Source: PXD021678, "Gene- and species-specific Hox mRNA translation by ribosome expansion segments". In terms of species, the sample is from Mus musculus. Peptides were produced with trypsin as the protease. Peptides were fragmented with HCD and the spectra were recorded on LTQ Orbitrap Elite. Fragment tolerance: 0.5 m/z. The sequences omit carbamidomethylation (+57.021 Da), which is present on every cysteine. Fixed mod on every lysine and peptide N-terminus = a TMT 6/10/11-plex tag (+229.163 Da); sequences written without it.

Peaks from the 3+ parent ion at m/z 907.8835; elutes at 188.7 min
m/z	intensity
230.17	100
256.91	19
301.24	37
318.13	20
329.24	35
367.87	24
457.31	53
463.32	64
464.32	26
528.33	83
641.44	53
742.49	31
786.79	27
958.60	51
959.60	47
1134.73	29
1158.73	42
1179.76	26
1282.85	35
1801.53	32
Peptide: VQALTTDISLIFAALKDSK
Posterior probability: 90%
Modifications: only the fixed ones | Chemical formula: C116[13C]12H216N25[15N]3O35 | Calculated monoisotopic mass: 2720.6297 Da | Mass error: -0.4 ppm | Intensity explained: 57% | Bond coverage: 8 of 18 | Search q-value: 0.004 | Taxon: Mus musculus | Measured neutral mass: 2720.629 Da
Peaks accounted for: 301.24 is a1, 329.24 is b1, 457.31 is b2, 463.32 is y2, 464.32 is y2 M+1, 528.33 is b3, 641.44 is b4, 742.49 is b5, 958.60 is b7, 1158.73 is b9